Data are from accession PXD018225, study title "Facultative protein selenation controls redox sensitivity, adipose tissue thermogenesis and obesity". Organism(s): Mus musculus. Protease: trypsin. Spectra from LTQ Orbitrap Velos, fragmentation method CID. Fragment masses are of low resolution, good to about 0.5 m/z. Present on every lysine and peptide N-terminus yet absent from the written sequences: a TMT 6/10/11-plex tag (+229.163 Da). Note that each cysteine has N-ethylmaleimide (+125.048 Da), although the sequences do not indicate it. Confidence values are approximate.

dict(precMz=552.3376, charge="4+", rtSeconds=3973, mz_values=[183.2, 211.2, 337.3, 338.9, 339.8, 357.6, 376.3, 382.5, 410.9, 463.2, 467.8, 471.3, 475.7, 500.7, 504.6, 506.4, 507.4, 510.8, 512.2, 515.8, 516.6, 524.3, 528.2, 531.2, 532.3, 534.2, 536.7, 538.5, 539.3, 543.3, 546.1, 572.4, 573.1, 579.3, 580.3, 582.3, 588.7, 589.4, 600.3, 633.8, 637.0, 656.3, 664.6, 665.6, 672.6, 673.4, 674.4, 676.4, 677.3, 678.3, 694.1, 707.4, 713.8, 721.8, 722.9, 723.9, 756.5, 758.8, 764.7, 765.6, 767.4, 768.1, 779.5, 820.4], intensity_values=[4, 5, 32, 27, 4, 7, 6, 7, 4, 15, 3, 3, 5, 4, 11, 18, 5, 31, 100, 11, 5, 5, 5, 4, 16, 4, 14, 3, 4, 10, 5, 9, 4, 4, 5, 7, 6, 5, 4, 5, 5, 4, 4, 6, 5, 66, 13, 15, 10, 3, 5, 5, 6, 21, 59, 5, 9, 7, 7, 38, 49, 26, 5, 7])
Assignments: [(376.3, "y1+ +K"), (463.2, "y2+ +S"), (673.4, "y4+ +PI"), (337.3, "y4++"), (515.8, "y5++ +K"), (572.4, "y6++ +L"), (637.0, "y7++ +E"), (694.1, "y8++ +N"), (707.4, "b4+"), (820.4, "b5+ +L"), (532.3, "b7++ +NE"), (767.4, "b9++ +LK"), (674.4, "y4+ isotope")]
Candidate: YAWGLNELKPISK
How sure: almost certain
Mods: only the fixed ones
Calculated mass: 2205.3130 Da
Cleavages seen: 8 of 12
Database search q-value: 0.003
Residues the ladder does not order: Y1-G4, P10-I11